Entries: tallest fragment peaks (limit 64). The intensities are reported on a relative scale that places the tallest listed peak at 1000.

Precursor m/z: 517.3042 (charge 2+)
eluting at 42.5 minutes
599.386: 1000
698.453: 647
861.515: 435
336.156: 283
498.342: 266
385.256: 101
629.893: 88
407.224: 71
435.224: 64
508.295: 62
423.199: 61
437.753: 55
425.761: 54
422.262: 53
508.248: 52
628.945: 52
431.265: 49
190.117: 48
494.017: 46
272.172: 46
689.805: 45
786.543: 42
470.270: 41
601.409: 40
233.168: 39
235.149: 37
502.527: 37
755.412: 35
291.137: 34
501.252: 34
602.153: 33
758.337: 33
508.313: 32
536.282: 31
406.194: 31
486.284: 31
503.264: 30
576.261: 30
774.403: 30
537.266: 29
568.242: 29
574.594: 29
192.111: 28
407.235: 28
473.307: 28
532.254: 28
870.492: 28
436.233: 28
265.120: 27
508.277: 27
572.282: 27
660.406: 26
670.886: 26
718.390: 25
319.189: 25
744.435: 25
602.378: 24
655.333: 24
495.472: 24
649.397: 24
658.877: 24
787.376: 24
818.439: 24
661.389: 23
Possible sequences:
  TAYVTLIPR - confident, 99%
PTMs: none
Formula: C48H80N12O13
Mass error: -2.8 ppm
Explained intensity: 64%
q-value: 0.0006
Taxon: Bos taurus
Specificity: one end was not made by the enzyme
Order not fixed by the main ion series: T1-A2, P8-R9
Labelled peaks: 272.172 -> y2, 385.256 -> y3, 498.342 -> y4, 599.386 -> y5, 698.453 -> y6, 861.515 -> y7, 431.265 -> y7^2+, 336.156 -> b3, 435.224 -> b4, 536.282 -> b5, 422.262 -> y7-H2O^2+, 744.435 -> b7-H2O, 508.277 -> a5, 508.295 -> prec-H2O^2+

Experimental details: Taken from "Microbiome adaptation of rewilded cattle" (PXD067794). Sample source (organism): Bos taurus. Recorded for this sample: material: feces; setting: rewilded free-ranging herd, forest and coastal foraging; extract: microbial cell protein, in-gel tryptic digest. The protein sample was treated with trypsin for digestion. Measurements were performed with timsTOF Pro as the instrument.